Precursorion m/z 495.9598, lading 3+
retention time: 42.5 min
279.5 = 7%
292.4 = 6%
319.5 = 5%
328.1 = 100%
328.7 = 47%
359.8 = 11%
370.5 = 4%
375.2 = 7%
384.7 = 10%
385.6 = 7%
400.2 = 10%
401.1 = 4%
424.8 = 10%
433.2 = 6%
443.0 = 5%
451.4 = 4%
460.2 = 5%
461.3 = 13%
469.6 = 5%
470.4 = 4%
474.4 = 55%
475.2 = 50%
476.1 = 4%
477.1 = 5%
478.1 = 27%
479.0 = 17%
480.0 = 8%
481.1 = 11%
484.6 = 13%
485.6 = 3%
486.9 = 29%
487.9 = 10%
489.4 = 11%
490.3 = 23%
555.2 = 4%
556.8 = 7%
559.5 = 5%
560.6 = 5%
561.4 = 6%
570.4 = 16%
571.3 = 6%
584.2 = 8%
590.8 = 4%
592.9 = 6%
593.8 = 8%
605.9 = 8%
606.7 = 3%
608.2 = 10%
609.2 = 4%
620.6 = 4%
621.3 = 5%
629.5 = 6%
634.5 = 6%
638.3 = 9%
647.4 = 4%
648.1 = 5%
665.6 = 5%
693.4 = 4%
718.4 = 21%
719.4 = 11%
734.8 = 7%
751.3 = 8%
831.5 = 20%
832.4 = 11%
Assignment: [+57.0215]-LRRGDLPFVVTR 0.45 / LRRGD[+57.0215]LPFVVTR 0.15
Observed mass: 1484.858 Da
Ion assignments (best match): 328.1 b5(2+), 474.4 y4, 490.3 p-H2O(3+), 718.4 y6, 831.5 y7, 832.4 y7 isotope, 719.4 y6 isotope, 359.8 y6(2+), 384.7 b6(2+), 638.3 b5-NH3, 375.2 y3, 621.3 y5

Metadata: Protein cleavage by trypsin. Precursor fragmentation: CID. Fragments were measured at unit resolution, so match them within 0.5 m/z.